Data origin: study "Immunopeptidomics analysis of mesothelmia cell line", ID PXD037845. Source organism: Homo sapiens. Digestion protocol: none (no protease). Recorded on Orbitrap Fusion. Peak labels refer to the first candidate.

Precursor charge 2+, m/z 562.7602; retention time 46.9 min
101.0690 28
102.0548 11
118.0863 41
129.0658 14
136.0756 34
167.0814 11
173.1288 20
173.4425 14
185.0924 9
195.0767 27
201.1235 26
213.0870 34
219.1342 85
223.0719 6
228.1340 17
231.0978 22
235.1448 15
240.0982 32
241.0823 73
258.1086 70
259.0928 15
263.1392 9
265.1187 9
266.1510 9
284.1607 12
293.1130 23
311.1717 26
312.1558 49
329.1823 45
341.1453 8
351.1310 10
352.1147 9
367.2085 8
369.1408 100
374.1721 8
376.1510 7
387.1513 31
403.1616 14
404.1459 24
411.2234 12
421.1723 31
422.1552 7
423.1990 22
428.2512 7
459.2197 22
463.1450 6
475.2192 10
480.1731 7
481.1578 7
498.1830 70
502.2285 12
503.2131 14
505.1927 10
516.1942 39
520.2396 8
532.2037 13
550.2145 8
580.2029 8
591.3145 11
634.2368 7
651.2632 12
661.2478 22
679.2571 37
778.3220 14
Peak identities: {"118.0863": "y1", "219.1342": "y2", "259.0928": "b2", "387.1513": "b3", "516.1942": "b4", "679.2571": "b5", "778.3220": "b6", "201.1235": "y2-H2O", "329.1823": "y3-H2O", "428.2512": "y4-H2O", "591.3145": "y5-H2O", "241.0823": "b2-H2O", "369.1408": "b3-H2O", "498.1830": "b4-H2O", "661.2478": "b5-H2O", "102.0548": "a1", "231.0978": "a2", "651.2632": "a5", "228.1340": "int(VQ)", "235.1448": "int(YV-CO)", "240.0982": "int(EQ-H2O)", "258.1086": "int(EQ)", "263.1392": "int(YV)", "265.1187": "int(EY-CO)", "293.1130": "int(EY)", "403.1616": "int(QEY-H2O)", "421.1723": "int(QEY)", "520.2396": "int(QEYV)", "550.2145": "int(EQEY)", "136.0756": "imm Y"}
Proposed peptides:
* EEQEYVQTV (99%)
Modified residues: none
Formula: C48H73N11O20
Theoretical neutral mass: 1123.5033 Da
Mass error: +2.2 ppm
Intensity explained: 66%
Bond coverage: 7 of 8
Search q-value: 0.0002
Source protein: Annexin A1 (ANXA1, P04083)
Position in protein: 17-25